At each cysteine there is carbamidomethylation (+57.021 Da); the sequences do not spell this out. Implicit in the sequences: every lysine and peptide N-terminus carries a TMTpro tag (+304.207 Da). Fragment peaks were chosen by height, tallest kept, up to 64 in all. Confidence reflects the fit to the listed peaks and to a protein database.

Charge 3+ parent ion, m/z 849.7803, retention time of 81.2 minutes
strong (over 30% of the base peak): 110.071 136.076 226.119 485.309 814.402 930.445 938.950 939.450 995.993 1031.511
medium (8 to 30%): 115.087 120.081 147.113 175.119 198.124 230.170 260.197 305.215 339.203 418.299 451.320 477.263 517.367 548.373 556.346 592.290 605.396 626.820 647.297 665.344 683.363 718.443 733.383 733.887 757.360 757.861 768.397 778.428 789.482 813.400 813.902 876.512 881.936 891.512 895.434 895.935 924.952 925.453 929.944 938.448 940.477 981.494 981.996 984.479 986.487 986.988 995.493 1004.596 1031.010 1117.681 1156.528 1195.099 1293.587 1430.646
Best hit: SGDTLLLLHHGDFSAEEVFR
Assignment confidence: fairly confident, 90%
Also possible: none
Modified residues: only the fixed ones
Formula: C108[13C]7H176N28[15N]2O35
Theoretical neutral mass: 2546.3090 Da
Mass error: +4.0 ppm
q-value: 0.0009
Source protein: Transmembrane protein 43 (Tmem43, Q9DBS1)
Residues: 279-298
Precursor neutral mass: 2546.319 Da
Peaks accounted for:
- 175.119: y1
- 984.479: y8
- 1156.528: y10
- 1293.587: y11
- 647.297: y11++
- 1430.646: y12
- 665.344: b4
- 778.428: b5
- 891.512: b6
- 1004.596: b7
- 1117.681: b8
- 110.071: Imm-H
- 120.081: Imm-F
- 305.215: cleaved tag

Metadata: Species listed for the study: Acyrthosiphon pisum and Mus musculus. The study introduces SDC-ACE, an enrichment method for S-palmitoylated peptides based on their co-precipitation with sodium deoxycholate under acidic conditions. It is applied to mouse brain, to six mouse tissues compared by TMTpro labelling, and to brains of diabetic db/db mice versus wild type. Conditions of this sample: material: tissue membrane protein fraction (pooled TMT mix of six tissues); tmt channels: kidney, heart, brain, liver, brown adipose tissue, white adipose tissue (2 replicates each), tissue mixture; extract: SDC-ACE enriched de-palmitoylated peptides; method: TMTpro labelling, high pH RP fractionation, Orbitrap Exploris 480, HCD; fraction: high pH fraction 05. Digestion protease: trypsin. The peptide ions were fragmented by HCD.